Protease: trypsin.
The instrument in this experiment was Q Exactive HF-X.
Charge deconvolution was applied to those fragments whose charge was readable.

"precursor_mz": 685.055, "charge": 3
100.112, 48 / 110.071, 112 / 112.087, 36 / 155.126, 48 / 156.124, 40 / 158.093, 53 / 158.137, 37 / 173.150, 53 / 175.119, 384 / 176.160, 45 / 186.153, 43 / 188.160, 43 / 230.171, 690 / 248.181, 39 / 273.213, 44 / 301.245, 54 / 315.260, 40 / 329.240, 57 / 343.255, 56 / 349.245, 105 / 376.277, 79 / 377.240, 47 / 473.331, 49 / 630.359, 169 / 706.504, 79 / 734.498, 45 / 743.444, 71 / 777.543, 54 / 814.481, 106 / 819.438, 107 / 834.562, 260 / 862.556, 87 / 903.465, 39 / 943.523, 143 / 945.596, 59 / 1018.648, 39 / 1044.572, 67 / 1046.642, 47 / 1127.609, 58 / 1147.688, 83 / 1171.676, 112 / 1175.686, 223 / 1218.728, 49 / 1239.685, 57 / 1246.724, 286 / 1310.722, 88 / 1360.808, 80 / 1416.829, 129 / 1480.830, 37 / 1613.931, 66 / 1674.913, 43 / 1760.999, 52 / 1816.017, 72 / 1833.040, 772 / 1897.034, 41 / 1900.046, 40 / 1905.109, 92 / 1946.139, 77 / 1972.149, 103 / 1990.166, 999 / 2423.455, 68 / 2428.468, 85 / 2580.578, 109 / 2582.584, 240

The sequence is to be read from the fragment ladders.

Converting the precursor at m/z 685.055 (3+) to neutral mass gives 2052.143 Da.

In the y series, reading runs from the C-terminus and begins at water plus a proton (19.018):
y1 175.119: +156.101 = R
y(n) 630.359: +455.240 = an unread stretch
y(n) 743.444: +113.085 = L/I
y(n) 814.481: +71.037 = A
y(n) 943.523: +129.042 = E
y(n) 1044.572: +101.049 = T
Last y -> MH+ (whole peptide): 1008.58 = an unread stretch

b series, N-terminal residue first, counted from a proton (1.007):
b1 377.240: +376.233 = F with the terminal +229.16
b2 734.498: +357.258 = K(+229.16)
b3 862.556: +128.058 = Q
b(n) 1239.685: +377.129 = an unread stretch
b(n) 1310.722: +71.037 = A
b(n) 1480.830: +170.108 = a gap that could be A + V, or G + L/I

From b 862.556, y 1044.572 and the neutral mass: 147.03 = M(+15.99)
From b 1480.830, y 630.359 and the neutral mass: 57.03 = G
From b 1480.830, y 175.119 and the neutral mass: 398.21 = an unread stretch

Result: (tmt)-FK(tmt)QM(ox)TEALG[398.21]R, incomplete where a mass is shown. Any L could be I.

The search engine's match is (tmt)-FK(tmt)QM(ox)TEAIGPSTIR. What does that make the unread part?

398.21 = PSTI (calculated 398.217)
The peptide's calculated mass is 2052.144 Da.

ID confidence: 99%
Assigned peaks: Imm-R-NH3 at 112.087, y1-NH3+ at 158.093, y1+ at 175.119, intact tag at 230.171, a1+ at 349.245, b1+ at 377.240, y6+ at 630.359, a2+ at 706.504, b2+ at 734.498, y7+ at 743.444, y8+ at 814.481, a3+ at 834.562, b3+ at 862.556, y9+ at 943.523, b4-CH4SO+ at 945.596, y10+ at 1044.572, b5-CH4SO+ at 1046.642, y11-CH4SO+ at 1127.609, b6-CH4SO+ at 1175.686, b6+ at 1239.685, b7-CH4SO+ at 1246.724, b7+ at 1310.722, b9-CH4SO+ at 1416.829, b9+ at 1480.830